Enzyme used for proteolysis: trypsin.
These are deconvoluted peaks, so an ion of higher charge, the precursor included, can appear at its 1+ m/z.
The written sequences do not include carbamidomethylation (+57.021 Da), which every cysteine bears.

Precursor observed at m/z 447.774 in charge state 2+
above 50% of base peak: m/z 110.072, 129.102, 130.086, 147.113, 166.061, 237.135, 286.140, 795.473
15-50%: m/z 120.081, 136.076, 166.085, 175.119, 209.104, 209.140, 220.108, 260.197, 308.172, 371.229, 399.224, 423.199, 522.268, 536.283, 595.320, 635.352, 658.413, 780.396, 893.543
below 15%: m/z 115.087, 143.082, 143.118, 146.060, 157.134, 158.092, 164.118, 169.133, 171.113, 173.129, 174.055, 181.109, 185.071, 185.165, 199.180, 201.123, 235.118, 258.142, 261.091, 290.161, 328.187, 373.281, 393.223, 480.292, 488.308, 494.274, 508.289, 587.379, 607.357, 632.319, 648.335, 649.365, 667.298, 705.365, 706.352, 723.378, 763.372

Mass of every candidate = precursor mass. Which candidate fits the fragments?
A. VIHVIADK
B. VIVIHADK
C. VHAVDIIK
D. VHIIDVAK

C, i.e. VHAVDIIK. The b and y ions that match come to 2 for A, 2 for B, 11 for C and 4 for D.

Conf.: 99%
Peak labels:
147.113,y1 +K
260.197,y2 +I
373.281,y3 +I
488.308,y4 +D
587.379,y5 +V
658.413,y6 +A
795.473,y7 +H
237.135,b2 +VH
308.172,b3 +A
522.268,b5 +VD
635.352,b6 +I
129.102,y1-H2O
130.086,y1-NH3
290.161,b3-H2O
209.140,a2
494.274,a5
607.357,a6
143.118,int(AV-CO)
171.113,int(AV)
181.109,int(HA-CO)
209.104,int(HA)
286.140,int(AVD)
328.187,int(VDI)
399.224,int(AVDI)
423.199,int(HAVD)
110.072,Imm-H